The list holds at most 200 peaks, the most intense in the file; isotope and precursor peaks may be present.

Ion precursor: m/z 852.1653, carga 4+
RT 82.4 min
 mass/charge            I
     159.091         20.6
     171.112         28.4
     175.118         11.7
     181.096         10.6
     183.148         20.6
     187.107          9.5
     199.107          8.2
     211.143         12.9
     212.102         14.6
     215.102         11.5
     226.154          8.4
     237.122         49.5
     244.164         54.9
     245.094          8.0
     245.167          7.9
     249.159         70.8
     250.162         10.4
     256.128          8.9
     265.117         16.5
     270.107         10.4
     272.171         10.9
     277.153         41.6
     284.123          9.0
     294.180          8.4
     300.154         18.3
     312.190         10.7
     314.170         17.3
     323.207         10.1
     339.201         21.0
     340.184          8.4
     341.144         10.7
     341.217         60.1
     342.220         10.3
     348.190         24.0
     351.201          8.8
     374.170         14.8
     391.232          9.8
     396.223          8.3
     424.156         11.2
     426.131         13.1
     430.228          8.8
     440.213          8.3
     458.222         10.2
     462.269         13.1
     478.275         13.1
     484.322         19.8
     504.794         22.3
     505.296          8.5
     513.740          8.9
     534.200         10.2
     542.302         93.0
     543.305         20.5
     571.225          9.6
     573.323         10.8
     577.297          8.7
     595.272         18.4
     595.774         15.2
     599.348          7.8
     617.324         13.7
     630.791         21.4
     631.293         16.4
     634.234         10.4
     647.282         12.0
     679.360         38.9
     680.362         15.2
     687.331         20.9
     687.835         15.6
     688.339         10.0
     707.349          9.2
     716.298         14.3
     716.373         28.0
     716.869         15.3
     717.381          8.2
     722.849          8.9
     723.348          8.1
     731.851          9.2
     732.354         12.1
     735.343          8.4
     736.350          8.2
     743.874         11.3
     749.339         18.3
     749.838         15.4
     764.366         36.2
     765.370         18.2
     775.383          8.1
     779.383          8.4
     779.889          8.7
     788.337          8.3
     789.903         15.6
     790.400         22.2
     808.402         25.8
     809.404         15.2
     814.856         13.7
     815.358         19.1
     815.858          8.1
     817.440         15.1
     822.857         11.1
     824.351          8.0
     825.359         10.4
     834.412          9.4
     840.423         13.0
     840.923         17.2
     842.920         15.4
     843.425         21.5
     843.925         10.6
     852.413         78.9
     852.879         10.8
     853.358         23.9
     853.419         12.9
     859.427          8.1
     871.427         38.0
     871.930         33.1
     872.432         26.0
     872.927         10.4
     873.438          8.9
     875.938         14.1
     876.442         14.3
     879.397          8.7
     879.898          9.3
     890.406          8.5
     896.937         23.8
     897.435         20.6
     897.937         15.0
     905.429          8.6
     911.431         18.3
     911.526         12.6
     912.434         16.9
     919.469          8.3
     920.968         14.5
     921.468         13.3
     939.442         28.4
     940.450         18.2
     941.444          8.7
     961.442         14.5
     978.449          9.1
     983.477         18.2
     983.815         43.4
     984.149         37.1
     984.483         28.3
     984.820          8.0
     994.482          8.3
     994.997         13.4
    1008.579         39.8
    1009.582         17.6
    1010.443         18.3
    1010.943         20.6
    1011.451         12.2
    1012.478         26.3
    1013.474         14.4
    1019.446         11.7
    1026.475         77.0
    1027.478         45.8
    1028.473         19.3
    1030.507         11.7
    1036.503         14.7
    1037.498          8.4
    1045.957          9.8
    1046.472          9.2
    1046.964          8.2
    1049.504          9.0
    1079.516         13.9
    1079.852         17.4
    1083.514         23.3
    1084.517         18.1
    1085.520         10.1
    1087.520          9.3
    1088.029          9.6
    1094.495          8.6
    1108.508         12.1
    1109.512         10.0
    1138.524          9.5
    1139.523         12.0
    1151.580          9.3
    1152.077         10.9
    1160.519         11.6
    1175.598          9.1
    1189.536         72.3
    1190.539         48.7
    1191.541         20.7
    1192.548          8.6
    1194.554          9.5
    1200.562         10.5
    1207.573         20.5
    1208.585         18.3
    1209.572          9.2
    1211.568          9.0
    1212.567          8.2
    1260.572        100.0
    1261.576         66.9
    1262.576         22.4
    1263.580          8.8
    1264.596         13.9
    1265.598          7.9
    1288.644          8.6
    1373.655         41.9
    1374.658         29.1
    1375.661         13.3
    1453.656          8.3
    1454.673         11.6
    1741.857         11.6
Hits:
1) AVEGTPFEC[Carbamidomethyl]LKDAFVGPTLIAYSMEHPGAAAR 0.99
Modifications: carbamidomethylation on C9
Chemical formula: C152H233N39O46S2
Monoisotopic mass: 3404.6533 Da
Precursor mass error: -6.2 ppm
Matched intensity: 42%
Backbone bonds with an ion: 17 of 31
Order taken from the database: A1-V2, G4-T5, P6-L10, K11-F14, P17-T18, P27-A31
Fragment ions: y(12) at 1260.572, y(6) at 542.302, y(10) at 1026.475, y(11) at 1189.536, y(12)+i at 1261.576, y(11)+i at 1190.539, y(10)+i at 1027.478, y(27)(3+)+i at 983.815, y(13) at 1373.655, y(7) at 679.360, y(17)(2+) at 871.427, y(27)(3+)+2i at 984.149, y(17)(2+)+i at 871.930, y(13)+i at 1374.658, y(9) at 939.442, b(2) at 171.112, y(27)(3+)+3i at 984.483, y(17)(2+)+2i at 872.432, y(8) at 808.402, int IAY at 348.190, y(12)+2i at 1262.576, y(16)(2+)+i at 843.425, y(12)(2+) at 630.791, y(13)(2+) at 687.331, y(11)+2i at 1191.541, y(6)+i at 543.305, y(10)+2i at 1028.473, y(11)(2+) at 595.272, b(3) at 300.154, y(9)+i at 940.450, y(27)(3+) at 983.477, y(12)(2+)+i at 631.293, y(13)(2+)+i at 687.835, y(16)(2+) at 842.920, y(7)+i at 680.362, y(8)+i at 809.404, y(11)(2+)+i at 595.774, int PFE at 374.170, y(18)(2+) at 920.968, y(13)+2i at 1375.661, y(18)(2+)+i at 921.468, int PFEC[Carbamidomethyl]L at 647.282, y(1) at 175.118, y(17) at 1741.857, y(14)(2+) at 743.874, y(22)(2+)+i at 1152.077, int PTL at 312.190, y(16)(2+)+2i at 843.925, y(17)(2+)+3i at 872.927, b(5) at 458.222, int PFEC[Carbamidomethyl] at 534.200, y(13)(2+)+2i at 688.339, y(16)-NH3(2+) at 834.412, y(22)(2+) at 1151.580, y(10)(2+) at 513.740, int GTP at 256.128, y(12)+3i at 1263.580, a(5) at 430.228, y(11)+3i at 1192.548, y(7)(2+) at 340.184, int PTL-H2O at 294.180, b(5)-H2O at 440.213

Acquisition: The protein sample was treated with trypsin for digestion. Instrument and fragmentation method: Orbitrap Fusion Lumos, HCD.